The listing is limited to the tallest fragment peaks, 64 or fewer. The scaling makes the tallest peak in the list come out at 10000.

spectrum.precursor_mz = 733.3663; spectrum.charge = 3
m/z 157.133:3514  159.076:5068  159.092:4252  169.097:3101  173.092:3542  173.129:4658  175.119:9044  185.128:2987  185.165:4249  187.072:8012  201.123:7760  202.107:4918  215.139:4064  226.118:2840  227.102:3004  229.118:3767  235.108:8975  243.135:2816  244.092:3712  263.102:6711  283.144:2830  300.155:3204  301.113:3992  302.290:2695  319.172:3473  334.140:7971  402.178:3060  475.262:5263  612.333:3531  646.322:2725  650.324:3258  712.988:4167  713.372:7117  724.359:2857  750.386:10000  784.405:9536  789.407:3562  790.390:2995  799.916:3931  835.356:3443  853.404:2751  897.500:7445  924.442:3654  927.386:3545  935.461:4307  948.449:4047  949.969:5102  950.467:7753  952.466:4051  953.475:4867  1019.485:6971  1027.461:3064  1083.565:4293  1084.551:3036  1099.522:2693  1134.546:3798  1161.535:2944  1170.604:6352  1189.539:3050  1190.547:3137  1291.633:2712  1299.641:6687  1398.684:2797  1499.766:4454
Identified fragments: 175.12 y1 +R, 319.17 y3 +GS, 475.26 y5 +GV, 713.37 y7 +TH, 784.41 y8 +A, 897.50 y9 +L, 1083.57 y10 +W, 1170.60 y11 +S, 1299.64 y12 +E, 650.32 y12++, 1499.77 y14 +TV, 750.39 y14++, 799.92 y15++ +V, 949.97 y18++ +GNE, 187.07 b2 +DA, 300.16 b3 +I, 853.40 b16-H2O++, 159.08 a2, 301.11 internal-GNE, 159.09 immonium W, 950.47 y18++ isotope
Proposed peptide: DAIGNEVTVESWLATHGVGSR
Confidence in the match: secure
Precursor error: +0.3 ppm
Matched intensity: 42%
Bonds covered: 13 of 20
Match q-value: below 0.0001
Protein: plastoquinol--plastocyanin reductase (PETC, D7FL45)
Position in protein: 104-124
Protein's organism: Ectocarpus siliculosus
Measured neutral mass: 2197.077 Da

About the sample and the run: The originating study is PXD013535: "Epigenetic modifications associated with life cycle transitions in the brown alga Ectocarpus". The specimen is from Ectocarpus siliculosus. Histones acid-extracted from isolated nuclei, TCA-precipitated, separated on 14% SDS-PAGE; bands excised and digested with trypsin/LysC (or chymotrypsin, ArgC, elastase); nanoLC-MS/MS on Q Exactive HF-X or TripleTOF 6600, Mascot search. Sample conditions: strain: Ec32; material: histones from isolated nuclei; extract: acid-extracted histones, SDS-PAGE gel band, protease digest. Proteins were subjected to digestion with trypsin. Tandem mass spectra were obtained on Q Exactive HF-X by means of HCD fragmentation.